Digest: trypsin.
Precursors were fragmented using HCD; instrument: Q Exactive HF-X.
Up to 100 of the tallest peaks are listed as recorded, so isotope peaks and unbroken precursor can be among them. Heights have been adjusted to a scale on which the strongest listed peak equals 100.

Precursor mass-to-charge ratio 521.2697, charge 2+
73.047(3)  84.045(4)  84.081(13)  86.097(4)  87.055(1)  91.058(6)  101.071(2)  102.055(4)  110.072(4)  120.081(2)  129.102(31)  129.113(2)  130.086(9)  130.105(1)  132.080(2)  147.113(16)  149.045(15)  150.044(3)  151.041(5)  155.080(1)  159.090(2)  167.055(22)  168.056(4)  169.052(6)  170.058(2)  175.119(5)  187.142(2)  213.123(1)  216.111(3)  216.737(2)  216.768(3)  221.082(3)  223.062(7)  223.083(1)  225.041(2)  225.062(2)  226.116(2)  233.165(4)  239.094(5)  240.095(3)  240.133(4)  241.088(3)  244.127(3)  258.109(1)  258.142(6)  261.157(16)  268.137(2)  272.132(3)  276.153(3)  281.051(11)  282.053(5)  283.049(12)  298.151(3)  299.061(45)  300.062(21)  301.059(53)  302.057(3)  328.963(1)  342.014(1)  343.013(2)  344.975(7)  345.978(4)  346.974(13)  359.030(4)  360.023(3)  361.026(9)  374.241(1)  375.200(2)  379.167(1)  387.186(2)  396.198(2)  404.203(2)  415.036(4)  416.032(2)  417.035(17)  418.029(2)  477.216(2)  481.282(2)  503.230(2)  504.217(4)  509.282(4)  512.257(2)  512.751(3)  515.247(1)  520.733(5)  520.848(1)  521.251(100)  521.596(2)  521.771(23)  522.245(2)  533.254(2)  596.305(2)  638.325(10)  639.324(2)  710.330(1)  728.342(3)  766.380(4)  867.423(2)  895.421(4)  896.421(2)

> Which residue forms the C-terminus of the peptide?
That is lysine (K).

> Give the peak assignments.
  147.113 y1 +K
  276.153 y2 +E
  533.254 y4 +EQ
  268.137 b2 +(-17.03)-QR
  396.198 b3 +Q
  509.282 b4 +I
  638.325 b5 +E
  766.380 b6 +Q
  895.421 b7 +E
  129.102 y1-H2O
  130.086 y1-NH3
  258.142 y2-H2O
  387.186 y3-NH3
  515.247 y4-H2O
  379.167 b3-NH3
  84.045 a1
  481.282 a4
  867.423 a7
  512.257 prec-H2O++
  512.751 prec-NH3++
  84.081 imm. K-NH3
  86.097 imm. L/I
  101.071 imm. Q
  102.055 imm. E
  129.113 imm. R
  130.105 y1-H2O isotope
  639.324 b5 isotope
  896.421 b7 isotope

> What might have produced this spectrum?
(-17.03)-QRQIEQEK (confidence 0.99)

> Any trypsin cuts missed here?
1 in total, after R2.

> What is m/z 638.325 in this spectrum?
At m/z 638.325 the ion is b5, which denotes the first 5 residues (QRQIE), charge 1+.

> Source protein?
Serine/arginine repetitive matrix protein 1 (Srrm1, Q52KI8), residues 133 to 140.

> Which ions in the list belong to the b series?
b2, b3, b4, b5, b6 and b7.